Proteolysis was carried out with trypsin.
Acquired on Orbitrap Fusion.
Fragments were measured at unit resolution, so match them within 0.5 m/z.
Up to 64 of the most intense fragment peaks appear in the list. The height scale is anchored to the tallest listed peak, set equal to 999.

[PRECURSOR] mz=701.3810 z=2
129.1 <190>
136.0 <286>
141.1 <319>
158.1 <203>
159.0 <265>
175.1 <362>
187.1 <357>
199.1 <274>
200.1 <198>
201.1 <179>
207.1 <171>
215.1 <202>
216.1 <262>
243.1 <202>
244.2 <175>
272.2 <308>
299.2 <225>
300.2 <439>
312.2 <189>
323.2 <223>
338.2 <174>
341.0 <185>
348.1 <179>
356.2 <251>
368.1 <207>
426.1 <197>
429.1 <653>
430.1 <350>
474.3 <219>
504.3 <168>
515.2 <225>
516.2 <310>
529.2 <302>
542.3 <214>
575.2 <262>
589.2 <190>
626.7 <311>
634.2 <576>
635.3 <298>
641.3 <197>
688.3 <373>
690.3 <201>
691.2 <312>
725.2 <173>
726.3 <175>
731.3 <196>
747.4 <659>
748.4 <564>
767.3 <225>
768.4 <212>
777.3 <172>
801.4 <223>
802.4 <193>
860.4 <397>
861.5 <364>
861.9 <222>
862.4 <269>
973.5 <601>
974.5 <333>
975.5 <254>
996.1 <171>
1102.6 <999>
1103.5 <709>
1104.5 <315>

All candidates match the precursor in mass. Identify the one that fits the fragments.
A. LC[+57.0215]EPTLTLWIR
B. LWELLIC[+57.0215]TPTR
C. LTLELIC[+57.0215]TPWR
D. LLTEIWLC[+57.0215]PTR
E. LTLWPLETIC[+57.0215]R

LWELLIC[+57.0215]TPTR, choice B.

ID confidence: high, 99%
Fragment assignments: {"y9": 1102.6, "y9 iso1": 1103.5, "y6": 747.4, "b3": 429.1, "y8": 973.5, "y5": 634.2, "b2": 300.2, "y7": 860.4, "y1": 175.1, "y8 iso1": 974.5, "a2": 272.2, "y5 iso1": 635.3, "immonium W": 159.0, "y3-NH3": 356.2, "y4": 474.3, "b4": 542.3, "y1-NH3": 158.1}